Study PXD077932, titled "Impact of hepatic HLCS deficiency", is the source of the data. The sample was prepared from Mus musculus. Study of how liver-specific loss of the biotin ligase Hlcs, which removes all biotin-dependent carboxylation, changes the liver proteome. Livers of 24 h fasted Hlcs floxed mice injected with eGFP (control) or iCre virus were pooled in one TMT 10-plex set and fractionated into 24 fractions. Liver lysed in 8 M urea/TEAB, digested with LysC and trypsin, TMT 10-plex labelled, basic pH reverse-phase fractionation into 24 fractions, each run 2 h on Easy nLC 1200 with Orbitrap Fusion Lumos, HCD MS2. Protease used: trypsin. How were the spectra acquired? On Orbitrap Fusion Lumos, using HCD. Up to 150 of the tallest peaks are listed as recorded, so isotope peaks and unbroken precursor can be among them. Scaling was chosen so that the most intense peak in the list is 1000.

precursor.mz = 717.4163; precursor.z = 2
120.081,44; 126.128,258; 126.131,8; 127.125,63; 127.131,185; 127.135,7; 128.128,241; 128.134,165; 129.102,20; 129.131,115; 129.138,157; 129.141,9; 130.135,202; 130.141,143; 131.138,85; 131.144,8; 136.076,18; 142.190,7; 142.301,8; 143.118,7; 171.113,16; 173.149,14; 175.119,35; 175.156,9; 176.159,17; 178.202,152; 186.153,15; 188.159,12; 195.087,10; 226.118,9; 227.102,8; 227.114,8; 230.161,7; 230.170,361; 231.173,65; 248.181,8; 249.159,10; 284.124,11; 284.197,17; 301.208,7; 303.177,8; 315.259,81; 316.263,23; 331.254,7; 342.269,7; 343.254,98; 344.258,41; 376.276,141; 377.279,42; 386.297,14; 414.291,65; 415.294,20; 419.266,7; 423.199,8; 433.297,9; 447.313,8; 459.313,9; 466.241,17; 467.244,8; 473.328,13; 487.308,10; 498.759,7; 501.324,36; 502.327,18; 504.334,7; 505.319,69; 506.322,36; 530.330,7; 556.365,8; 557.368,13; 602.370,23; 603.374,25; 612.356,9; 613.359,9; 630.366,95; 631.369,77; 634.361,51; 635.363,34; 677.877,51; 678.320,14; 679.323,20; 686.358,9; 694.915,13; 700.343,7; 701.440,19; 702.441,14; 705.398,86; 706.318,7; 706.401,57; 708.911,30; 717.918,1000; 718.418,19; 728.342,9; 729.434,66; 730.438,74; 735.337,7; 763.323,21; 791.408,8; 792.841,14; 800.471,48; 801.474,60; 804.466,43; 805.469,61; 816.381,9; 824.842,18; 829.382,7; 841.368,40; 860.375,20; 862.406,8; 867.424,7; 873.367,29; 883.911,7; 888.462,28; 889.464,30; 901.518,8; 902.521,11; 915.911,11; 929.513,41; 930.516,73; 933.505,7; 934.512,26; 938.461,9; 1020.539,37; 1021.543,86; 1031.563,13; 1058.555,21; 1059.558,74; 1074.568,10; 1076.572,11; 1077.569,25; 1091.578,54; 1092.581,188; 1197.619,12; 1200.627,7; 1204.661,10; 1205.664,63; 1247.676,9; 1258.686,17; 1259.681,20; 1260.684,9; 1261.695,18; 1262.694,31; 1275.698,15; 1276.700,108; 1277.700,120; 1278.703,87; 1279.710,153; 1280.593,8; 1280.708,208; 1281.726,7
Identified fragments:
y1 +K[+229.1629] 376.276
y2 +E 505.319
y3 +E 634.361
y4 +A 705.398
y5 +V 804.466
y6 +E 933.505
y7 +S 1020.539
y8 +A 1091.578
b1 +[+229.1629]-I 343.254
b2 +A 414.291
b3 +S 501.324
b4 +E 630.366
b5 +V 729.434
b6 +A 800.471
b7 +E 929.513
b8 +E 1058.555
y2-H2O 487.308
b4-H2O 612.356
a1 315.259
a2 386.297
a3 473.328
a4 602.370
a5 701.440
a7 901.518
whole tag 230.170
tag reporter 126.128
tag reporter 126.131
tag reporter 127.125
tag reporter 127.131
tag reporter 127.135
tag reporter 128.128
tag reporter 128.134
tag reporter 129.131
tag reporter 129.138
tag reporter 129.141
tag reporter 130.135
tag reporter 130.141
tag reporter 131.138
tag reporter 131.144
whole tag M+1 231.173
a1 M+1 316.263
b1 M+1 344.258
y1 M+1 377.279
b2 M+1 415.294
b3 M+1 502.327
y2 M+1 506.322
b4 M+1 631.369
y3 M+1 635.363
a5 M+1 702.441
y4 M+1 706.401
Best hit: [+229.1629]-IASEVAEEK[+229.1629] 99%
Elemental formula: C57[13C]8H110N12[15N]2O21
Calculated monoisotopic mass: 1432.8179 Da
Error: +0.1 ppm
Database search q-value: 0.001
Protein: Glycerol-3-phosphate dehydrogenase [NAD(+)], cytoplasmic (Gpd1, P13707)
Protein positions: 152-160
Organism: Mus musculus
Neutral mass: 1432.818 Da
Termini: one end was not made by the enzyme
Residues the ladder does not order: none